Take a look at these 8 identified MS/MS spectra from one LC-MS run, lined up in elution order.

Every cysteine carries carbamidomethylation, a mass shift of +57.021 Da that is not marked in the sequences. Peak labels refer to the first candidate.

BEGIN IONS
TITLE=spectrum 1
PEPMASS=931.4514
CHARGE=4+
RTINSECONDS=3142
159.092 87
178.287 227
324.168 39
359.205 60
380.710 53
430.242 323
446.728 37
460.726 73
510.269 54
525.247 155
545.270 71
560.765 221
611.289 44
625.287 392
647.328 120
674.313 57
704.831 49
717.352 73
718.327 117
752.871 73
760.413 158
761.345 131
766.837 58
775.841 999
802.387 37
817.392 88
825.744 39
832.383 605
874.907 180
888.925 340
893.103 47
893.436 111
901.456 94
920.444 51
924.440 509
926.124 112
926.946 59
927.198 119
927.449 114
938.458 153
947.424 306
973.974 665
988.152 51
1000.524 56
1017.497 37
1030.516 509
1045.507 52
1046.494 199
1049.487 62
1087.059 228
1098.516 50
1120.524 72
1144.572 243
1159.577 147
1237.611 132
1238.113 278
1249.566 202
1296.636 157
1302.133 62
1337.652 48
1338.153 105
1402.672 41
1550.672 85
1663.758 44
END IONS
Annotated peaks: 359.205 -> y3; 430.242 -> y4; 545.270 -> y5; 674.313 -> y6; 761.345 -> y7; 947.424 -> y8; 1046.494 -> y9; 1159.577 -> y10; 1296.636 -> y11; 717.352 -> y12 2+; 752.871 -> y13 2+; 817.392 -> y14 2+; 874.907 -> y15 2+; 924.440 -> y16 2+; 973.974 -> y17 2+; 1030.516 -> y18 2+; 1087.059 -> y19 2+; 1144.572 -> y20 2+; 1237.611 -> y21 2+; 1302.133 -> y22 2+; 1337.652 -> y23 2+; 510.269 -> b4; 647.328 -> b5; 324.168 -> b5 2+; 760.413 -> b6; 380.710 -> b6 2+; 920.444 -> b7; 460.726 -> b7 2+; 1049.487 -> b8; 525.247 -> b8 2+; 1120.524 -> b9; 560.765 -> b9 2+; 1249.566 -> b10; 625.287 -> b10 2+; 718.327 -> b11 2+; 1550.672 -> b12; 775.841 -> b12 2+; 1663.758 -> b13; 832.383 -> b13 2+; 888.925 -> b14 2+; 938.458 -> b15 2+; 1045.507 -> b17 2+; 893.103 -> b22 3+; 926.124 -> b23 3+; 988.152 -> b24 3+; 1098.516 -> b27 3+; 766.837 -> b12-H2O 2+; 926.946 -> parent-H2O 4+; 927.198 -> parent-NH3 4+; 159.092 -> W immonium; 893.436 -> b22 3+ isotope; 927.449 -> parent-NH3 4+ isotope; 1238.113 -> y21 2+ isotope; 1338.153 -> y23 2+ isotope
Matches:
#1 (-17.03)-QRLEHLCEAEWDLLVVDEAHHLVWSEDAPSR (confident, 99%)
Calculated mass: 3721.7583 Da
Mass error: +4.9 ppm
Source protein: RNA polymerase-associated protein RapA (rapA, P60241)
Order taken from the database: Q1-E4, P29-R31

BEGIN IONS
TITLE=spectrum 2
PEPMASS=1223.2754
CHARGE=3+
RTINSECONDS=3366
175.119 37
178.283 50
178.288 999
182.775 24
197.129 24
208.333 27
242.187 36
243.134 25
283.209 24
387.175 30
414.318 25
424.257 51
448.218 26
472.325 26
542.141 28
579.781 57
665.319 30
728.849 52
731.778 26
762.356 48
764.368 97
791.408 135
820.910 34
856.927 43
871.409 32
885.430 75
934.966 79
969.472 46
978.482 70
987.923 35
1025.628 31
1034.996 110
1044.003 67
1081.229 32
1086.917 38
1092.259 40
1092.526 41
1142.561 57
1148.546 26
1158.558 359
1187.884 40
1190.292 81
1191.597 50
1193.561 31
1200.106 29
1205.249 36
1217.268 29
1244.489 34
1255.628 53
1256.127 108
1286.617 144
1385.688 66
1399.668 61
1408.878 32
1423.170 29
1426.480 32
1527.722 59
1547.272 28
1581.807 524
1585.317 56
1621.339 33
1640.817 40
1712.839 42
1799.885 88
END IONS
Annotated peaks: 175.119 -> y1; 448.218 -> y4; 762.356 -> y6; 1158.558 -> y10; 579.781 -> y10 2+; 1286.617 -> y11; 1385.688 -> y12; 1581.807 -> y14; 791.408 -> y14 2+; 1712.839 -> y15; 856.927 -> y15 2+; 1799.885 -> y16; 1399.668 -> b12; 728.849 -> b13 2+; 1527.722 -> b14; 764.368 -> b14 2+; 1640.817 -> b15; 820.910 -> b15 2+; 885.430 -> b16 2+; 934.966 -> b17 2+; 978.482 -> b18 2+; 1044.003 -> b19 2+; 1092.526 -> b20 2+; 1191.597 -> b22 2+; 1255.628 -> b23 2+; 969.472 -> b18-H2O 2+; 1034.996 -> b19-H2O 2+; 1217.268 -> parent-H2O 3+; 197.129 -> int. PV; 243.134 -> int. IE; 424.257 -> int. PVVQ; 1256.127 -> b23 2+ isotope
Matches:
#1 VENIVREEMNNAGAIEVSMPVVQPADLWQESGR (fairly confident, 90%)
Calculated mass: 3666.7770 Da
Mass error: +7.5 ppm
Source protein: Proline--tRNA ligase (proS, Q8X8W2)
Order taken from the database: V1-A12, P24-L27, W28-Q29, E30-G32

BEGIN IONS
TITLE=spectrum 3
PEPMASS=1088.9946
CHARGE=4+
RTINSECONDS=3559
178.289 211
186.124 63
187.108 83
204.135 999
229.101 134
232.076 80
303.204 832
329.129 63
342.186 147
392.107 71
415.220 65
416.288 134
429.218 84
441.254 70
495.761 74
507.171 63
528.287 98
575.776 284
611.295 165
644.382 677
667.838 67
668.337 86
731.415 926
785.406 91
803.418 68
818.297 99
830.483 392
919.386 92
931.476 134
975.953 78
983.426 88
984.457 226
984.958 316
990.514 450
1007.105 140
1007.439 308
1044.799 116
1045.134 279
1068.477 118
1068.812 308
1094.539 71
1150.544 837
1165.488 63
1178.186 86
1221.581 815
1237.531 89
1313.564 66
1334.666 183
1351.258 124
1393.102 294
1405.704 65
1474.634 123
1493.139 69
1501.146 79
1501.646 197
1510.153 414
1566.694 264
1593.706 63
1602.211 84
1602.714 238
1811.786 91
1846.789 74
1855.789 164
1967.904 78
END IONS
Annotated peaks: 204.135 -> y2; 303.204 -> y3; 416.288 -> y4; 644.382 -> y6; 731.415 -> y7; 830.483 -> y8; 990.514 -> y9; 495.761 -> y9 2+; 1150.544 -> y10; 575.776 -> y10 2+; 1221.581 -> y11; 611.295 -> y11 2+; 1334.666 -> y12; 667.838 -> y12 2+; 1405.704 -> y13; 187.108 -> b2; 415.220 -> b4; 803.418 -> b8; 931.476 -> b9; 1094.539 -> b10; 1967.904 -> b17; 984.457 -> b17 2+; 1393.102 -> b24 2+; 1474.634 -> b25 2+; 1510.153 -> b26 2+; 1566.694 -> b27 2+; 1602.211 -> b28 2+; 186.124 -> y2-H2O; 785.406 -> b8-H2O; 975.953 -> b17-NH3 2+; 1501.146 -> b26-H2O 2+; 1501.646 -> b26-NH3 2+; 1593.706 -> b28-NH3 2+; 1846.789 -> b32-NH3 2+; 229.101 -> int. PM; 232.076 -> int. AC; 342.186 -> int. PMI; 392.107 -> int. ACC; 429.218 -> int. SPMI; 441.254 -> int. PMIV; 507.171 -> int. CCVS; 668.337 -> y12 2+ isotope; 984.958 -> b17 2+ isotope; 1602.714 -> b28 2+ isotope
Matches:
#1 VSIDTSSLQYENDDLMRPDFNNDDYAIACCVSPMIVGK (confident, 99%)
Calculated mass: 4351.9382 Da
Mass error: +2.6 ppm
Source protein: Formate acetyltransferase 1 (pflB, P09373)
Order taken from the database: V1-S2, I3-D4, T5-L8, E11-R17, P18-D24, P33-M34, G37-K38

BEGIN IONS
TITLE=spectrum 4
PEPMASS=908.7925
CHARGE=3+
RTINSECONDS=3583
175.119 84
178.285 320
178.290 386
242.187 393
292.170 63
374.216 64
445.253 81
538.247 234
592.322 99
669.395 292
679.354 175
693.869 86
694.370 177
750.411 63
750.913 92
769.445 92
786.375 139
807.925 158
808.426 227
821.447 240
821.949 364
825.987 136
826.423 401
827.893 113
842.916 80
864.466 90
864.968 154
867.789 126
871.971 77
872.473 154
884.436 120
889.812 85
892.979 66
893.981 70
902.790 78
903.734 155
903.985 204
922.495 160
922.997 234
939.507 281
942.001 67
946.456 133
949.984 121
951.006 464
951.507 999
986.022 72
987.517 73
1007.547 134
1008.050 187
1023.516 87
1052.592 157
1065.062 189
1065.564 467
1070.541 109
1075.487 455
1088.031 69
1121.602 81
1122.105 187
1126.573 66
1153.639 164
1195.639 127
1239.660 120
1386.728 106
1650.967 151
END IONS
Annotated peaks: 175.119 -> y1; 374.216 -> y3; 445.253 -> y4; 592.322 -> y5; 679.354 -> y6; 826.423 -> y7; 939.507 -> y8; 1052.592 -> y9; 1153.639 -> y10; 1070.541 -> b10; 786.375 -> b14 2+; 949.984 -> b17 2+; 1023.516 -> b18 2+; 827.893 -> b15-H2O 2+; 884.436 -> b16-H2O 2+; 902.790 -> parent-H2O 3+
Matches:
#1 AAEELEKEGINCNLTLLFSFAQAR (fairly confident, 90%)
Calculated mass: 2723.3589 Da
Mass error: -1.2 ppm
Source protein: Transaldolase A (talA, P0A869)
Order taken from the database: A1-I10, N11-L14, Q22-A23

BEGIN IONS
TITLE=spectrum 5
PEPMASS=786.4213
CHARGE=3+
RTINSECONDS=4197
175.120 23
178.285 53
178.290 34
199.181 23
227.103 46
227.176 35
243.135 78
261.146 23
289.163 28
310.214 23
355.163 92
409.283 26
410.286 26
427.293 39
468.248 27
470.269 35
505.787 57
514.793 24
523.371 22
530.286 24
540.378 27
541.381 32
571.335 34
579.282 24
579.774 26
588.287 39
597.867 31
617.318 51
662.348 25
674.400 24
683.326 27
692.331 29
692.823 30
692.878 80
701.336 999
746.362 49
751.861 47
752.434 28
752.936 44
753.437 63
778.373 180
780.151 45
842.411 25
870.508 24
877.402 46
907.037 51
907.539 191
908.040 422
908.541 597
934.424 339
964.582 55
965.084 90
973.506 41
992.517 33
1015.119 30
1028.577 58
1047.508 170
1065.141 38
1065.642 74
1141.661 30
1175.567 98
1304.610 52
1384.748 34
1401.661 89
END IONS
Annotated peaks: 261.146 -> y2; 973.506 -> y10; 870.508 -> b8; 1028.577 -> b10; 514.793 -> b10 2+; 1141.661 -> b11; 571.335 -> b11 2+; 1384.748 -> b13; 692.878 -> b13 2+; 992.517 -> b20 2+; 243.135 -> y2-H2O; 470.269 -> b9-H2O 2+; 505.787 -> b10-H2O 2+
Matches:
#1 RIVDTLTASALNEPSAMAAALEL (fairly confident, 90%)
Calculated mass: 2356.2308 Da
Mass error: +4.8 ppm
Source protein: Malonyl CoA-acyl carrier protein transacylase (fabD, Q8X8I7)
Order taken from the database: R1-A8, S9-A10, N12-E13, P14-A20, E22-L23

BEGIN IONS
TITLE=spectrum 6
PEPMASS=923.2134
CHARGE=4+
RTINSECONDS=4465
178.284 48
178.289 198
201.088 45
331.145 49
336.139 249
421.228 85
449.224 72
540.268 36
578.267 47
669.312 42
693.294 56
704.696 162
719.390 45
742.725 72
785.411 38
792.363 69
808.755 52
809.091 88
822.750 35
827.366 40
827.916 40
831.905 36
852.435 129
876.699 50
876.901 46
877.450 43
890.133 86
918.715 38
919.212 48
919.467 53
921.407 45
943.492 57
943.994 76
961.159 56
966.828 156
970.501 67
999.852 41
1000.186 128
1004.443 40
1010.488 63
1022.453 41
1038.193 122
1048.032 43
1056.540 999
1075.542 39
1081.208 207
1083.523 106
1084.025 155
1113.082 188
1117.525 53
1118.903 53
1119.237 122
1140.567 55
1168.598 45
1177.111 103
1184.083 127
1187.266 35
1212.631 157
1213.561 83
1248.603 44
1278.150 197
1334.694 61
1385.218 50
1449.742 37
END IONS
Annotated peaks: 943.492 -> y17 2+; 1056.540 -> y19 2+; 704.696 -> y19 3+; 1113.082 -> y20 2+; 1177.111 -> y21 2+; 1212.631 -> y22 2+; 808.755 -> y22 3+; 1278.150 -> y23 2+; 852.435 -> y23 3+; 1334.694 -> y24 2+; 890.133 -> y24 3+; 1385.218 -> y25 2+; 1449.742 -> y26 2+; 966.828 -> y26 3+; 999.852 -> y27 3+; 1038.193 -> y28 3+; 1081.208 -> y29 3+; 1118.903 -> y30 3+; 336.139 -> b3; 449.224 -> b4; 578.267 -> b5; 693.294 -> b6; 792.363 -> b7; 921.407 -> b8; 1022.453 -> b9; 1048.032 -> y19-NH3 2+; 1168.598 -> y21-NH3 2+; 1004.443 -> b9-H2O; 1117.525 -> b10-H2O; 421.228 -> a4; 918.715 -> parent-H2O 4+; 201.088 -> int. EA; 331.145 -> int. MAQ; 809.091 -> y22 3+ isotope; 943.994 -> y17 2+ isotope; 1000.186 -> y27 3+ isotope; 1119.237 -> y30 3+ isotope
Matches:
#1 MGFIEDVETIMAQIPEGHQTALFSATMPEAIRR (fairly confident, 90%)
Calculated mass: 3688.8052 Da
Mass error: +5.2 ppm
Source protein: ATP-dependent RNA helicase DeaD (deaD, Q8XA87)
Order taken from the database: M1-F3, P15-E16, G17-R33

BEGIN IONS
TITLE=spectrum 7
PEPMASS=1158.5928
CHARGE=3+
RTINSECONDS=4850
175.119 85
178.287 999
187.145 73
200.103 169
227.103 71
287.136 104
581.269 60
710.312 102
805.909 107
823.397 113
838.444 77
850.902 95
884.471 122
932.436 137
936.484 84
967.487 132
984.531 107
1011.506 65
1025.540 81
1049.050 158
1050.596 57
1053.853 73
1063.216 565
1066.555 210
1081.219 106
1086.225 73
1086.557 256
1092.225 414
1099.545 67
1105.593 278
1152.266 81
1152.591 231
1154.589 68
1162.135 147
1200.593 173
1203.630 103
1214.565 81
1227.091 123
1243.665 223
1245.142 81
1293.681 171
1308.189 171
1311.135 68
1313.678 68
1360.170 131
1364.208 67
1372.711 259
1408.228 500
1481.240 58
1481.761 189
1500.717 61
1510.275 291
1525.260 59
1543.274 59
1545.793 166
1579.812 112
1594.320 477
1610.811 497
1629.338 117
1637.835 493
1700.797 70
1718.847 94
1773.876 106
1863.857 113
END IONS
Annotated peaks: 175.119 -> y1; 1050.596 -> y10; 884.471 -> y15 2+; 984.531 -> y17 2+; 1049.050 -> y18 2+; 1105.593 -> y19 2+; 1162.135 -> y20 2+; 1243.665 -> y21 2+; 1308.189 -> y22 2+; 1372.711 -> y23 2+; 1408.228 -> y24 2+; 1481.761 -> y25 2+; 1510.275 -> y26 2+; 1545.793 -> y27 2+; 1594.320 -> y28 2+; 1063.216 -> y28 3+; 1637.835 -> y29 2+; 1092.225 -> y29 3+; 200.103 -> b2; 287.136 -> b3; 1364.208 -> y23-NH3 2+; 1152.591 -> parent-H2O 3+
Matches:
#1 AQSPAGFAEEYIIESIWNNRFPPGTILPAER (confident, 99%)
Calculated mass: 3472.7416 Da
Mass error: +4.3 ppm
Source protein: Fatty acid metabolism regulator protein (fadR, P0A8V8)
Order taken from the database: A1-Q2, S15-I16, W17-F21, P22-E30

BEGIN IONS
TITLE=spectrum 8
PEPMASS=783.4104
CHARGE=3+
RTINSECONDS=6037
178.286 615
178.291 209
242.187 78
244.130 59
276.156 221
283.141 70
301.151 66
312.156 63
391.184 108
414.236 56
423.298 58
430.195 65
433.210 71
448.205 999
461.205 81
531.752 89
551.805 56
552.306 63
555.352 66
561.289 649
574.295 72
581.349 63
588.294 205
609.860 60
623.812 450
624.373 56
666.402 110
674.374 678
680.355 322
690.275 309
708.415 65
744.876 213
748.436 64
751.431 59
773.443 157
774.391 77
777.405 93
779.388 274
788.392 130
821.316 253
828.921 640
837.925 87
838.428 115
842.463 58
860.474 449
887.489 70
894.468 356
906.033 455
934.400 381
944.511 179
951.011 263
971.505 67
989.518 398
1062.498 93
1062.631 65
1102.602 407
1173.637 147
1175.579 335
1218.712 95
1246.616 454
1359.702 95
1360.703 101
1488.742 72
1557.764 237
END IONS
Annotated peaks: 276.156 -> y2; 391.184 -> y3; 448.205 -> y4; 561.289 -> y5; 674.374 -> y6; 773.443 -> y7; 860.474 -> y8; 989.518 -> y9; 1102.602 -> y10; 551.805 -> y10 2+; 1173.637 -> y11; 887.489 -> y16 2+; 944.511 -> y17 2+; 461.205 -> b4; 690.275 -> b6; 821.316 -> b7; 934.400 -> b8; 1062.498 -> b9; 531.752 -> b9 2+; 1175.579 -> b10; 588.294 -> b10 2+; 1246.616 -> b11; 623.812 -> b11 2+; 1359.702 -> b12; 680.355 -> b12 2+; 1488.742 -> b13; 744.876 -> b13 2+; 788.392 -> b14 2+; 837.925 -> b15 2+; 894.468 -> b16 2+; 951.011 -> b17 2+; 430.195 -> y4-H2O; 842.463 -> y8-H2O; 971.505 -> y9-H2O; 1557.764 -> b14-H2O; 779.388 -> b14-H2O 2+; 828.921 -> b15-H2O 2+; 433.210 -> a4; 777.405 -> parent-H2O 3+; 242.187 -> int. IK; 244.130 -> int. DK; 301.151 -> int. GDK; 414.236 -> int. LGDK; 552.306 -> y10 2+ isotope; 838.428 -> b15 2+ isotope; 1360.703 -> b12 isotope
Matches:
#1 (-17.03)-QTTFNDMIKIALESVLLGDKE (confident, 99%)
Calculated mass: 2347.1981 Da
Mass error: +4.8 ppm
Source protein: Purine nucleoside phosphorylase DeoD-type (deoD, P0ABP9)
Order taken from the database: Q1-F4, K20-E21

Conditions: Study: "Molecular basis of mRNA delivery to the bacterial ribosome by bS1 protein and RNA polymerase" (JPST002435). Source organism: Escherichia coli. Experimental condition: fraction: peptide SEC fraction 6. Enzyme: trypsin. For these measurements the instrument was Orbitrap Fusion Lumos and fragmentation was done by HCD.